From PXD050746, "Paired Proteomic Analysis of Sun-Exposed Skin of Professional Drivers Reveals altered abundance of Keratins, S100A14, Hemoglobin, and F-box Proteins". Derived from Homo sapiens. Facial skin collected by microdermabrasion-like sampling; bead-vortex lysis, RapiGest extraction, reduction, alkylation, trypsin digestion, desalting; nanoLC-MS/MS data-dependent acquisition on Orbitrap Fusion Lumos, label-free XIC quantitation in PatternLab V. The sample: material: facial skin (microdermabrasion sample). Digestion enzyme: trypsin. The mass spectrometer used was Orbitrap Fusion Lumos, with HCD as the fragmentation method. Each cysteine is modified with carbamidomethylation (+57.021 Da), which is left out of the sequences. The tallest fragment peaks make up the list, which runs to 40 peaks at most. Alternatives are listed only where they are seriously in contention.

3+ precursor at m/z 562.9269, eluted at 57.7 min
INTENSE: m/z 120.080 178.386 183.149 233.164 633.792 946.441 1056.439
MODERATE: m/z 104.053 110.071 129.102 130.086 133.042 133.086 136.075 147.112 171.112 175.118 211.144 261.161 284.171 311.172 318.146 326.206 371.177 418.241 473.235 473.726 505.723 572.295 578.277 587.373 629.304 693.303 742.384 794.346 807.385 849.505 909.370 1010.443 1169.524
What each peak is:
immonium F 120.080
immonium C(cam) 133.042
y1 175.118
a2 233.164
b2 261.161
internal LCP 371.177
y3 418.241
internal PLFD 473.235
y4 578.277
y10(2+) 633.792
y6 794.346
y7 909.370
y8 1056.439
y9 1169.524
Top candidate: FLCPLFDESCKDR
Estimated confidence: near certain
Modified residues: only the fixed ones; Molecular formula: C73H111N19O23S2; Calculated monoisotopic mass: 1685.7542 Da; Precursor mass error: +2.8 ppm; Matched intensity: 40%; Bond coverage: 9 of 12; Protein: Insulin-degrading enzyme (IDE, P14735); Observed mass: 1685.759 Da; Specificity: one end was not made by the enzyme; Stretches of unproven order: F1-L2, E8-S9, K11-D12